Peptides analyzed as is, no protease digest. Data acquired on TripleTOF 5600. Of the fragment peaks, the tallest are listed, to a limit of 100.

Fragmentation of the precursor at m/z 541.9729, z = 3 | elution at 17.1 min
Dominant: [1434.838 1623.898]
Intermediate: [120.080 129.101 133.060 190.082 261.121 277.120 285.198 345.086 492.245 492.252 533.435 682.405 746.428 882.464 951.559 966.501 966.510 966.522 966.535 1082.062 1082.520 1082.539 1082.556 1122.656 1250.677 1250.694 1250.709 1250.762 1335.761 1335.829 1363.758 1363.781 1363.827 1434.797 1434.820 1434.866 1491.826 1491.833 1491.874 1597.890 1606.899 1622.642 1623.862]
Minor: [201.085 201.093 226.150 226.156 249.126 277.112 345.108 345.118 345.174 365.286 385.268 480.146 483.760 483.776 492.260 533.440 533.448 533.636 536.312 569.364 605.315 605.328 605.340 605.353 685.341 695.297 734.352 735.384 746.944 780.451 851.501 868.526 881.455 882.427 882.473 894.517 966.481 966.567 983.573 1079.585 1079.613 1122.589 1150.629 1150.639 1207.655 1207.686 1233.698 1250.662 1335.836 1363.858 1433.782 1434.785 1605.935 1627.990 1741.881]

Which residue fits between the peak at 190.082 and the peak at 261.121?
The spacing comes out at 71.039. That corresponds to alanine (A), residue mass 71.037.

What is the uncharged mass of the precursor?
From (m/z − 1.00728) × 3 we get 1622.897 Da.

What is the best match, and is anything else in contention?
1. KGVPLYRHIADLAGN (confidence 99%)

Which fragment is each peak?
133.060: y1, 190.082: y2, 261.121: y3, 966.510: y9, 483.760: y9^2, 285.198: b3, 951.559: b8, 1250.694: b11, 1363.781: b12, 682.405: b12^2, 1434.820: b13, 1491.833: b14, 746.428: b14^2, 1233.698: b11-NH3, 1623.898: parent

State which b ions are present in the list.
b3, b8, b11, b12, b13 and b14.

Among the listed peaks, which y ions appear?
y1, y2, y3 and y9.

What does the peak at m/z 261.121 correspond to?
The peak at m/z 261.121 is assigned to y3, which represents the last 3 residues (AGN), charge 1+.